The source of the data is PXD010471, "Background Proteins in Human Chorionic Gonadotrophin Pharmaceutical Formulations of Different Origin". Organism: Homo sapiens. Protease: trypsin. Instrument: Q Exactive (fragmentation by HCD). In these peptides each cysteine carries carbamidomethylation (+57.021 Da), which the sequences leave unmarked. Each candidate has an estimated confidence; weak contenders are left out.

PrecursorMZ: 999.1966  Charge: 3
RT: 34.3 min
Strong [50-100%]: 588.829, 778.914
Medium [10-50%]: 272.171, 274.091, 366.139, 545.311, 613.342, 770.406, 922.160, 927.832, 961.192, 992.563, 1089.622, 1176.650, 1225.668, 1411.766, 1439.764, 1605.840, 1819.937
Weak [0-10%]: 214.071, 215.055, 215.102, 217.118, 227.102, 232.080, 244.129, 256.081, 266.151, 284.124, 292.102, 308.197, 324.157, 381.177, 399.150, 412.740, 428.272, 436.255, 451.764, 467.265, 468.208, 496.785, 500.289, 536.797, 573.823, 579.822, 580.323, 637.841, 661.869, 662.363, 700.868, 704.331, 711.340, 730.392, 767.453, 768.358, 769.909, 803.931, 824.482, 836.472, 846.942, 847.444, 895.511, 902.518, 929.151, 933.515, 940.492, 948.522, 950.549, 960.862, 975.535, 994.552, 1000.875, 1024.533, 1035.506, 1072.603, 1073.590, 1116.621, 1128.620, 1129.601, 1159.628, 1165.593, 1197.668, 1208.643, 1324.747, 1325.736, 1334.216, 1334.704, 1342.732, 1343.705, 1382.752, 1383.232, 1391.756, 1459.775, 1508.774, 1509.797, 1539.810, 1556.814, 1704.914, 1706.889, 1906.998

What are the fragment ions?
272.171 y2, 428.272 y3, 767.453 y6, 824.482 y7, 412.740 y7++, 895.511 y8, 992.563 y9, 496.785 y9++, 1089.622 y10, 545.311 y10++, 1176.650 y11, 588.829 y11++, 1459.775 y14, 730.392 y14++, 1556.814 y15, 778.914 y15++, 940.492 y18++, 1024.533 y20++, 1342.732 y26++, 927.832 y27+++, 960.862 y28+++, 215.102 b2, 948.522 b9, 1116.621 b11, 1439.764 b14, 1704.914 b17, 1819.937 b18, 1906.998 b19, 975.535 y9-NH3, 1072.603 y10-NH3, 536.797 y10-NH3++, 1159.628 y11-NH3, 579.822 y11-H2O++, 580.323 y11-NH3++, 1539.810 y15-NH3, 769.909 y15-H2O++, 770.406 y15-NH3++, 1129.601 y22-NH3++, 1334.216 y26-NH3++, 1382.752 y27-NH3++, 1411.766 a14, 227.102 int. PE, 266.151 int. PAP, 284.124 int. PAD, 308.197 int. PPL, 324.157 int. PPE, 381.177 int. PPAD, 436.255 int. PPLQ, 468.208 int. PPADS, 961.192 y28+++ isotope

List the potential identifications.
DVPPLQAARPAPPEPPADSPPAGPLERPR
Confidence: 0.99